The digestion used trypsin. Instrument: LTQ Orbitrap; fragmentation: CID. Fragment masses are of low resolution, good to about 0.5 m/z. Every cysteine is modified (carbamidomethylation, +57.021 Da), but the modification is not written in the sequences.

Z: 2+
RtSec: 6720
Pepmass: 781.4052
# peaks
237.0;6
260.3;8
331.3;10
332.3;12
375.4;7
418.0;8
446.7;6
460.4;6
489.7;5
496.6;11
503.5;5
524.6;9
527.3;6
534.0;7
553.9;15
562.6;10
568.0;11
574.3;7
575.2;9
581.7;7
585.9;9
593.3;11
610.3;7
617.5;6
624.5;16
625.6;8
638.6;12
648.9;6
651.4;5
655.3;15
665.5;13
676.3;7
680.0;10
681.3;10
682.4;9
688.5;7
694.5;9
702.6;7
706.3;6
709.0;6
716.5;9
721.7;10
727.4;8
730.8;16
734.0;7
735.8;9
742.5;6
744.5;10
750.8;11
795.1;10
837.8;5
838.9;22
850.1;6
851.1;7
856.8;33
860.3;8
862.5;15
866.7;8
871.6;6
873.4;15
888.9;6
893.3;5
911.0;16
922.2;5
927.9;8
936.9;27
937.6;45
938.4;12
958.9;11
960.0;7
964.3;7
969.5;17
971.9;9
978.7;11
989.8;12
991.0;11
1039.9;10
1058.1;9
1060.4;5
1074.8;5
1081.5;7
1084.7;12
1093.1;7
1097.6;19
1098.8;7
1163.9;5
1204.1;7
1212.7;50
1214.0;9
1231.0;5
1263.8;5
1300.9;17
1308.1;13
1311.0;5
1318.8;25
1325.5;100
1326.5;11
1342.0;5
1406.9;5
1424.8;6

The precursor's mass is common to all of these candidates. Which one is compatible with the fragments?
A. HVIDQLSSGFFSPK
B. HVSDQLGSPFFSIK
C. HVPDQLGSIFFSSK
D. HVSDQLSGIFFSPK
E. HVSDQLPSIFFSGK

Answer A: HVIDQLSSGFFSPK.

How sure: 99%
Fragment annotation:
- 331.3: y3
- 332.3: b3-H2O
- 593.3: b5
- 665.5: y6-NH3
- 688.5: b6-H2O
- 706.3: b6
- 856.8: y8
- 862.5: b8-H2O
- 937.6: b9
- 969.5: y9
- 1084.7: b10
- 1097.6: y10
- 1212.7: y11
- 1300.9: b12-H2O
- 1318.8: b12
- 1325.5: y12
- 1326.5: y12 M+1
- 1406.9: y13-H2O
- 1424.8: y13